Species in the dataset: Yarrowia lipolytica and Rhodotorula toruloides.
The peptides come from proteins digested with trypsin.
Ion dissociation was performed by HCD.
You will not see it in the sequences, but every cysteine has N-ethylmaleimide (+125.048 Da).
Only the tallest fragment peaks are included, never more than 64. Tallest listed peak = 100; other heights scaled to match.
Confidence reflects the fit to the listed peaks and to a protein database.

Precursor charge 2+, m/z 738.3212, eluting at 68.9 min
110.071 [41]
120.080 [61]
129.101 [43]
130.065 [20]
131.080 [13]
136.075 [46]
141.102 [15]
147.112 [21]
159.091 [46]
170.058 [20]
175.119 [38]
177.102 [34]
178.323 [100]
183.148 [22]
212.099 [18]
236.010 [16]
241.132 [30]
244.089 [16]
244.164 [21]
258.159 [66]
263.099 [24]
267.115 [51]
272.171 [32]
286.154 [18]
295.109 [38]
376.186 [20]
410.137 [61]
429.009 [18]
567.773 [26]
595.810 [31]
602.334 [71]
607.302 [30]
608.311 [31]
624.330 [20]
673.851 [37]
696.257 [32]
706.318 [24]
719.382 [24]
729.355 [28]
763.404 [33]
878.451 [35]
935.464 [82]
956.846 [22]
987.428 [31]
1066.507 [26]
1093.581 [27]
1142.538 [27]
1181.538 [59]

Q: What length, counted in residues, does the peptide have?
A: 12 residues in total.

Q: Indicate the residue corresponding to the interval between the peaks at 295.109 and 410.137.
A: Gap of 115.028 observed, consistent with residue mass 115.027 for aspartate (D).

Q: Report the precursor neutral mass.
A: 1474.628 Da [(m/z − 1.00728) × 2].

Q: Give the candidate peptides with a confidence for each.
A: M(+15.99)FDMGFEPQVMK
ID confidence: confident

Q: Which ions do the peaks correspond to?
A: 935.46 y8, 602.33 y5, 120.08 immonium F, 410.14 b3, 1181.54 y10, 267.12 a2, 129.10 y1-H2O, 295.11 b2, 878.45 y7, 1066.51 y9, 706.32 p-CH4SO 2+, 147.11 y1